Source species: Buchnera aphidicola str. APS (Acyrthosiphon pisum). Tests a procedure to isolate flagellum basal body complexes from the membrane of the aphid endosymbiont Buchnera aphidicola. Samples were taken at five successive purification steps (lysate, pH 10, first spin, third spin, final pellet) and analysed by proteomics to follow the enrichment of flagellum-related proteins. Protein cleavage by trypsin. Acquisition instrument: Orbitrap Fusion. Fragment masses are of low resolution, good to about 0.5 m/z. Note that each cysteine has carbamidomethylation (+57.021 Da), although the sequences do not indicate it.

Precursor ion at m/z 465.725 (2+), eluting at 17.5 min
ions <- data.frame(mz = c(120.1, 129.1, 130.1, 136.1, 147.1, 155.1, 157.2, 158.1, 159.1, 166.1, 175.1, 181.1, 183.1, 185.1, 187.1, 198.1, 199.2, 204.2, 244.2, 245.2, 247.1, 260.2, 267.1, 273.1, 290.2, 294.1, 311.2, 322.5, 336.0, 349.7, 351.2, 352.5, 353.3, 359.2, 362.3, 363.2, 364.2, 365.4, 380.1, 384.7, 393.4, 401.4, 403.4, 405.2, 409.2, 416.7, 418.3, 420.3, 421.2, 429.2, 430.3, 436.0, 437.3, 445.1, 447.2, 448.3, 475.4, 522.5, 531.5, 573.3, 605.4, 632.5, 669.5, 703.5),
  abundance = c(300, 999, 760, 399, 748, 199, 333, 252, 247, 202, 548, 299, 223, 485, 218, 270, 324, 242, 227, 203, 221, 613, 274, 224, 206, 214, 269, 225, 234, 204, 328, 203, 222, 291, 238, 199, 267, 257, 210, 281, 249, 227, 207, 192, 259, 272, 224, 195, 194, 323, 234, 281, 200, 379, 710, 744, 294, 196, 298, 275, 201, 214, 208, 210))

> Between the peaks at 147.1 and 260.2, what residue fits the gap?
Difference 113.1, in line with leucine or isoleucine (L/I) (residue mass 113.1).

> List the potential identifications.
NM[+15.9949]M[+15.9949]YVLK
ID confidence: 99%

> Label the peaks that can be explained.
147.1: y1+
260.2: y2+
359.2: y3+
522.5: y4+
409.2: b3+
129.1: y1-H2O+
136.1: imm Y

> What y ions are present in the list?
y1, y2, y3 and y4.

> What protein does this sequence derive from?
Flagellar basal body rod protein FlgB (flgB, P57419), residues 126 to 132.

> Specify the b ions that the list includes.
b3.